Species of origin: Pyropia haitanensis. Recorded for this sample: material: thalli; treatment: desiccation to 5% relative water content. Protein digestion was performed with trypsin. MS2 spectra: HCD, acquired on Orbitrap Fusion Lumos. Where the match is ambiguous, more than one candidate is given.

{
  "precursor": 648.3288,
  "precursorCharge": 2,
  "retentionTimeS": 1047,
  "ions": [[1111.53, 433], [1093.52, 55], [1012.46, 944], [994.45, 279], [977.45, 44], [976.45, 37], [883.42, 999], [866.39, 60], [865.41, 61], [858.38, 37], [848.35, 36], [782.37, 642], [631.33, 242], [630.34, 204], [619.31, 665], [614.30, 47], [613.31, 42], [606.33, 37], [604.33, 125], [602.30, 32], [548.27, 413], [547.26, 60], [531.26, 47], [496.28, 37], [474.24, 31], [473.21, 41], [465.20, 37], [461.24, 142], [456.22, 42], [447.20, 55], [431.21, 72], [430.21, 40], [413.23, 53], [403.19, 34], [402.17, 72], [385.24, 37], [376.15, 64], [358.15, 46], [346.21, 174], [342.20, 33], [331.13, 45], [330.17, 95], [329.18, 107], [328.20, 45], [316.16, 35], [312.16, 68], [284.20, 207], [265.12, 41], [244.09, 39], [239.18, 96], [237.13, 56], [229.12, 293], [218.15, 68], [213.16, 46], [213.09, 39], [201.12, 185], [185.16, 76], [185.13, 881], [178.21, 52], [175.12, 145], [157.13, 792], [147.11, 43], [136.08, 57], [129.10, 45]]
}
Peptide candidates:
* ALVETYASDQAK (confidence 99%)
Calculated monoisotopic mass: 1294.6405 Da | Precursor error: +2.0 ppm | Backbone bonds with an ion: 10 of 11 | Precursor neutral mass: 1294.643 Da | Residues whose order the peaks leave open: A1-L2
Interpreted peaks: y1-H2O (129.10), Y immonium (136.08), y1 (147.11), a2 (157.13), b2 (185.13), internal LV-CO (185.16), y2-NH3 (201.12), internal LV (213.16), y2 (218.15), internal VE (229.12), internal TY-CO (237.13), internal DQ (244.09), internal TY (265.12), b3 (284.20), internal VET-H2O (312.16), y3-H2O (328.20), y3-NH3 (329.18), internal VET (330.17), internal LVE (342.20), y3 (346.21), y4 (461.24), internal ETYA (465.20), b5-H2O (496.28), y10-H2O²⁺ (547.26), y5 (548.27), y6 (619.31), y7 (782.37), y8-H2O (865.41), y8-NH3 (866.39), y8 (883.42), y9-H2O (994.45), y9 (1012.46), y10-H2O (1093.52), y10 (1111.53)